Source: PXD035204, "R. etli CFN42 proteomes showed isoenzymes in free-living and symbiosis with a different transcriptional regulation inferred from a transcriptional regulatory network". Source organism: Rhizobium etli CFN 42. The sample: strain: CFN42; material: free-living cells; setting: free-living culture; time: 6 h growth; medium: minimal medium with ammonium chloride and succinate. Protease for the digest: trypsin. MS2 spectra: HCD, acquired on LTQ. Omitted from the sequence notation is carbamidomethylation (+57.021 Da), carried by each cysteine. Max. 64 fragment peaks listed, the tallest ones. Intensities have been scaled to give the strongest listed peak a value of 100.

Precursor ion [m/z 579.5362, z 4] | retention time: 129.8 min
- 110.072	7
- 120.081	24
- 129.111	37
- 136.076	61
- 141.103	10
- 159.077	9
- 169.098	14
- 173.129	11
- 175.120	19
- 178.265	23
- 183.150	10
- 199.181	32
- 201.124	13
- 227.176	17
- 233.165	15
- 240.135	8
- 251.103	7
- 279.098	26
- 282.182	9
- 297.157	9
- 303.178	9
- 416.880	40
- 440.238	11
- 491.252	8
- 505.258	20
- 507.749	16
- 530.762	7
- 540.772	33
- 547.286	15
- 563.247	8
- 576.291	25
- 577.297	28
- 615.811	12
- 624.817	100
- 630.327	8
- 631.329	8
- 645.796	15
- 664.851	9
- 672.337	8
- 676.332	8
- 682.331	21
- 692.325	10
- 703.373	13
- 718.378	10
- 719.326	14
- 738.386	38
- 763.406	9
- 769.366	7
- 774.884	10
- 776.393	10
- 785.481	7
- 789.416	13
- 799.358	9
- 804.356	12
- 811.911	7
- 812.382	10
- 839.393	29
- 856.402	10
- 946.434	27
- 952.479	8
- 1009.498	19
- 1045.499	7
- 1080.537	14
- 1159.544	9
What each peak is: 624.817 = y11²⁺ | 136.076 = Y immonium | 416.880 = y11³⁺ | 540.772 = y9²⁺ | 199.181 = a2 | 839.393 = y6 | 577.297 = y4 | 279.098 = internal YD | 576.291 = y10²⁺ | 120.081 = F immonium | 682.331 = y12²⁺ | 1009.498 = y8 | 175.120 = y1 | 227.176 = b2 | 169.098 = internal PA | 1080.537 = y9 | 789.416 = b8 | 615.811 = y11-H2O²⁺ | 440.238 = y3 | 692.325 = y5 | 856.402 = y16²⁺ | 718.378 = b7 | 141.103 = internal PA-CO | 297.157 = internal PAAG | 303.178 = y2 | 240.135 = internal PAA | 491.252 = internal IYDV | 952.479 = b9 | 110.072 = H immonium | 251.103 = internal YD-CO
Likeliest peptide: IIYDVGGAYDPAAGIFDHHQR
Estimated probability: 0.99
Mods: none
Precursor mass error: +1.1 ppm
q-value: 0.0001
From protein: Metal-dependent hydrolase protein (RHE_CH02619, Q2K6Z5)
Position in protein: 49-69
Stretches of unproven order: Y3-V5, G14-I15